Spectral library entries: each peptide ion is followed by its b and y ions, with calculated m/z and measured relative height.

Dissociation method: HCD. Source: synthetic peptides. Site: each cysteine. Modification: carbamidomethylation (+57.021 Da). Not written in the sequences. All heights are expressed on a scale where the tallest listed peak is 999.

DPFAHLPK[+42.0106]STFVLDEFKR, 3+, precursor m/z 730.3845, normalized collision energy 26
175.119 147 y1
213.087 73 b2
290.166 29 y4^2+
347.680 29 y5^2+
360.155 132 b3
404.222 132 y6^2+
431.193 132 b4
450.282 73 y3
453.756 206 y7^2+
474.751 294 b8^2+
518.267 73 b9^2+
527.290 176 y8^2+
568.251 118 b5
568.790 132 b10^2+
577.814 88 y9^2+
579.325 206 y4
642.325 118 b11^2+
681.336 294 b6
691.859 118 b12^2+
694.352 646 y5
748.401 29 b13^2+
754.909 631 y12^2+
807.436 999 y6
811.451 294 y13^2+
879.981 426 y14^2+
906.504 617 y7
915.499 220 y15^2+
948.494 162 b8
989.033 162 y16^2+
1035.526 88 b9
1053.573 279 y8
1136.573 147 b10
1154.620 88 y9
1241.652 132 y10
1283.642 118 b11
1382.710 88 b12
1508.811 29 y12

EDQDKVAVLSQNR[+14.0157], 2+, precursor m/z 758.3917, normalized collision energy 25
514.814 90 y9^2+
518.268 240 y4
616.257 90 b5
631.352 390 y5
636.357 589 y11^2+
693.870 190 y12^2+
715.326 549 b6
730.421 320 y6
786.363 180 b7
801.458 999 y7
885.431 190 b8
900.526 559 y8
998.515 70 b9
1028.621 70 y9

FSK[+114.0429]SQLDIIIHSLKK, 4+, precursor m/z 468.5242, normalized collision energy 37
147.113 420 y1
235.108 210 b2
275.208 230 y2
282.642 40 b4^2+
306.695 220 y5^2+
363.237 200 y6^2+
388.292 190 y3
403.214 30 b6^2+
419.779 320 y7^2+
475.324 659 y4
476.321 280 y8^2+
477.246 120 b3
533.835 260 y9^2+
564.278 50 b4
590.377 100 y10^2+
612.383 999 y5
692.336 100 b5
697.922 60 y12^2+
725.467 919 y6
838.551 579 y7
951.635 130 y8
1066.662 160 y9
1179.746 40 y10

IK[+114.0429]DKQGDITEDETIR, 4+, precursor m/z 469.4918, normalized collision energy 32
175.119 440 y1
195.129 40 y3^2+
243.141 40 b5^3+
288.203 470 y2
317.164 20 y5^2+
356.229 90 b2
364.208 20 b5^2+
389.251 999 y3
392.719 20 b6^2+
450.233 500 b7^2+
471.256 70 b3
488.751 20 y8^2+
506.775 130 b8^2+
518.293 470 y4
557.299 140 b9^2+
599.351 50 b4
621.820 50 b10^2+
633.320 460 y5
679.333 80 b11^2+
727.410 30 b5
762.363 120 y6
784.431 50 b6
863.411 20 y7
881.434 40 y14^2+
899.458 260 b7
976.495 20 y8
1012.542 90 b8
1113.590 10 b9

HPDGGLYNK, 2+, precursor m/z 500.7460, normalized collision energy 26
147.113 200 y1
235.119 509 b2
261.156 180 y2
350.146 30 b3
424.219 70 y3
432.217 749 y8^2+
577.273 200 b6
651.346 190 y6
740.336 260 b7
766.373 310 y7
854.379 130 b8
863.426 999 y8

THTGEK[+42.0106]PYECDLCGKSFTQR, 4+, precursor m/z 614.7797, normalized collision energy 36
175.119 200 y1
239.114 939 b2
303.178 50 y2
340.162 310 b3
348.669 180 b6^2+
404.225 180 y3
492.240 350 y8^2+
526.226 350 b5
543.249 999 b9^2+
548.782 250 y9^2+
551.294 290 y4
587.596 170 y14^3+
606.296 200 y10^2+
638.326 829 y5
686.311 559 y11^2+
687.312 60 y16^3+
696.331 879 b6
750.832 519 y12^2+
766.421 150 y6
823.442 659 y7
832.364 340 y13^2+
880.890 370 y14^2+
956.447 50 b8
983.473 629 y8
1096.557 210 y9
1211.584 200 y10
1371.614 80 y11

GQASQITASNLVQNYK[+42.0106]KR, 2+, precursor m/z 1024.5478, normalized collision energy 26
175.119 230 y1
186.087 120 b2
257.124 170 b3
303.214 140 y2
472.215 130 b5
473.319 200 y3
585.299 210 b6
636.383 110 y4
750.426 410 y5
878.484 649 y6
896.489 240 y15^2+
932.008 410 y16^2+
977.553 180 y7
1090.637 210 y8
1204.680 400 y9
1291.712 699 y10
1362.749 430 y11
1463.797 999 y12
1576.881 160 y13